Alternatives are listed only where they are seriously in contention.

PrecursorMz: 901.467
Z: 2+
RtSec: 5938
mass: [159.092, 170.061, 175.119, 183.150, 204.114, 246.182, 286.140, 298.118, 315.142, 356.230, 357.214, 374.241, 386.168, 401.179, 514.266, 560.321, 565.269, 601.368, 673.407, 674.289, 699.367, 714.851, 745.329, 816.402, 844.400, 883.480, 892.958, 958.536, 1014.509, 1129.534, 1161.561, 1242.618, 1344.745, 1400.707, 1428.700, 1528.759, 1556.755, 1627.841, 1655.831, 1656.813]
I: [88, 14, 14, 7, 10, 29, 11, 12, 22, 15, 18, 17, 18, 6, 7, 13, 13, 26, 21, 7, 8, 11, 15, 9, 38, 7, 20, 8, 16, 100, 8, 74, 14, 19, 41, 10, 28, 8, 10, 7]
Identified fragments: 246.18 y2, 374.24 y3, 560.32 y4, 673.41 y5, 958.54 y8, 401.18 b3, 514.27 b4, 674.29 b5, 745.33 b6, 844.40 b7, 1014.51 b9, 1129.53 b10, 565.27 b10 2+, 1242.62 b11, 1428.70 b12, 714.85 b12 2+, 1556.76 b13, 1655.83 b14, 356.23 y3-H2O, 357.21 y3-NH3, 816.40 a7, 1400.71 a12, 1528.76 a13, 1627.84 a14, 892.96 prec-NH3 2+, 286.14 GLD internal, 159.09 immonium W
Leading candidate: RDEIC(+57.02)AVGLDLWQVK - 0.99
Formula: C79H128N22O24S; Calculated monoisotopic mass: 1800.9193 Da; Cleavages seen: 11 of 14; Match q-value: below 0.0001; Source protein: Calreticulin (crt, Q7Z1E6); Residues: 308-322; Organism: Bombyx mori

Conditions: Sample from Bombyx mori. Conditions of this sample: material: whole animal; time: pupa, day 3 post-pupation; stage: pupa. Enzyme used for proteolysis: trypsin. For these measurements the instrument was Orbitrap Exploris 480 and fragmentation was done by HCD.